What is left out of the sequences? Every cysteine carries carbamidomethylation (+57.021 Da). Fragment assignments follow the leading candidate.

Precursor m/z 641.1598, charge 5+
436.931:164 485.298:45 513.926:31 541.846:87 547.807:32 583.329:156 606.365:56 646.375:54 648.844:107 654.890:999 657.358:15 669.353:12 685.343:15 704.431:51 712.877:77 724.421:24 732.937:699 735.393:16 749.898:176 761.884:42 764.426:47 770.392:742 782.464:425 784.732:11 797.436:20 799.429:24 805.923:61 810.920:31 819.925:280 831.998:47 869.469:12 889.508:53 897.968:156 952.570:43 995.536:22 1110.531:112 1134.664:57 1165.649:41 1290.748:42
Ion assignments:
- 485.298: y8++
- 541.846: y9++
- 606.365: y10++
- 654.890: y11++
- 436.931: y11+++
- 704.431: y12++
- 732.937: y13++
- 782.464: y14++
- 831.998: y15++
- 889.508: y16++
- 547.807: b10++
- 1165.649: b11
- 583.329: b11++
- 648.844: b12++
- 712.877: b13++
- 770.392: b14++
- 513.926: b14+++
- 819.925: b15++
- 869.469: b16++
- 897.968: b17++
- 952.570: y8-NH3
- 1290.748: y11-H2O
- 646.375: y11-NH3++
- 724.421: y13-NH3++
- 761.884: b14-NH3++
- 810.920: b15-H2O++
Proposed peptide: GIMKPRPVSQAMQDVVGVPEIPRTQALKR
Certainty: 90%
Other possibilities: none
Mods: none
Chemical formula: C139H241N43O39S2
Precursor mass error: -0.4 ppm
Matched intensity: 88%
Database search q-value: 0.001
Stretches of unproven order: G1-Q10, P22-R29

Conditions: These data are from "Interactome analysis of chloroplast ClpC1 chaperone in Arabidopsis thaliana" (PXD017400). The sample was obtained from Arabidopsis thaliana. The digesting enzyme was trypsin. Acquisition was done on Q Exactive.